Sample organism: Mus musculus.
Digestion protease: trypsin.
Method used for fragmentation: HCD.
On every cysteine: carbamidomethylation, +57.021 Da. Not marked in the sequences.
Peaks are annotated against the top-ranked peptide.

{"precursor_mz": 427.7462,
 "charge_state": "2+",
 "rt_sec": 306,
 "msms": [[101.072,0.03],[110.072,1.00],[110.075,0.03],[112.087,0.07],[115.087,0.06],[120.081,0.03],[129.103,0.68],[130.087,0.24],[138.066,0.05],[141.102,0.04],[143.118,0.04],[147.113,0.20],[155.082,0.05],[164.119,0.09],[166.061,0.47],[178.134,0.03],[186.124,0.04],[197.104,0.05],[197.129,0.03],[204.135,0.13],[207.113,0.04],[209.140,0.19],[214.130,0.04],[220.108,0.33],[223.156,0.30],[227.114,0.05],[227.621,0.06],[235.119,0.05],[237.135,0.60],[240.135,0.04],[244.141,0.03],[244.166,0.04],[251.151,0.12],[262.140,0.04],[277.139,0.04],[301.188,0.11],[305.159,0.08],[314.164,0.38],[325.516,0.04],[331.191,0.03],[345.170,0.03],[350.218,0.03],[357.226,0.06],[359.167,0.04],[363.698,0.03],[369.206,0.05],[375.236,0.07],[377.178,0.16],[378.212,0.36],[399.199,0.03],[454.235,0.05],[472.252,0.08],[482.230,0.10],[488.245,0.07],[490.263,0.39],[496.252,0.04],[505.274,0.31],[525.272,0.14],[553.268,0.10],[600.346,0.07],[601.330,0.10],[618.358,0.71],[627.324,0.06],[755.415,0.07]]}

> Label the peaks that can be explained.
y1 +K (147.113), y2 +D (262.140), y4 +SR (505.274), y5 +I (618.358), y6 +H (755.415), y6 2+ (378.212), b2 +VH (237.135), b3 +I (350.218), y1-H2O (129.103), y1-NH3 (130.087), y4-NH3 (488.245), y5-H2O (600.346), y5-NH3 (601.330), y6-H2O 2+ (369.206), a2 (209.140), HI-CO internal (223.156), SR internal (244.141), HI internal (251.151), ISR internal (357.226), SRD internal (359.167), ISRD internal (472.252), imm(H) (110.072), imm(R-NH3) (112.087)

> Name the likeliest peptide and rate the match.
- VHISRDK - 0.99
Probably mixed in: GRMHAPGK (2+), giving y2 (204.135), b2 (214.130), y3 (301.188), b3 (345.170), b4 (482.230), b5 (553.268)